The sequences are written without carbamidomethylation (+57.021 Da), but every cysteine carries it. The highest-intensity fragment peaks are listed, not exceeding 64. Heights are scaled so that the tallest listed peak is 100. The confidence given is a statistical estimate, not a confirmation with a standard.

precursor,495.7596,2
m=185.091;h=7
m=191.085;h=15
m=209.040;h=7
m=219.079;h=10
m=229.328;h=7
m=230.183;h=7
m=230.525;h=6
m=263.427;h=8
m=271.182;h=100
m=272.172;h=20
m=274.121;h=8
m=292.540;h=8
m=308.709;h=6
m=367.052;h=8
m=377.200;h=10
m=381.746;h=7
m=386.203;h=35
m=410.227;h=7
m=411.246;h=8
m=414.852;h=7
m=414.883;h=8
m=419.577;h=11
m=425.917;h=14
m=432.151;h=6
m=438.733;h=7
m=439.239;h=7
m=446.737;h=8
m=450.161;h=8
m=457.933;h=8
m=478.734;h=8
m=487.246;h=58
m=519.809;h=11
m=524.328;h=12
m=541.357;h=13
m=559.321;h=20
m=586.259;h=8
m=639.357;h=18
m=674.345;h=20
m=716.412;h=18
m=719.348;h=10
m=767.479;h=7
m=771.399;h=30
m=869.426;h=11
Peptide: NGYDLRPR - 0.95
Modifications: none; Elemental formula: C42H67N15O13; Share of listed intensity explained: 44%; Backbone bonds with an ion: 4 of 7; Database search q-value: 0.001; Protein match: Chitin synthase (CTHT_0051660, G0SDG1); Taxon: Chaetomium thermophilum; Neutral mass: 989.505 Da
Ions assigned: {"271.18": "y4++", "272.17": "y2", "410.23": "y6++", "411.25": "y3-NH3", "432.15": "b4-H2O", "438.73": "y7++", "450.16": "b4", "487.25": "precursor-NH3++", "524.33": "y4-NH3", "541.36": "y4", "639.36": "y5-NH3", "719.35": "b6"}

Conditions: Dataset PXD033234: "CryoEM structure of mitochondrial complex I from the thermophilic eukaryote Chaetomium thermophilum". Biological source: Thermochaetoides thermophila. Purified complex I reduced with TCEP, alkylated with IAA, digested on S-Trap, C18 desalted; nanoLC on 50 cm C18 column, 45 min gradient, Orbitrap Fusion Lumos data-dependent HCD. The sample: material: purified mitochondrial complex I. The peptides result from digestion with trypsin. Precursors were fragmented using HCD; instrument: Orbitrap Fusion Lumos.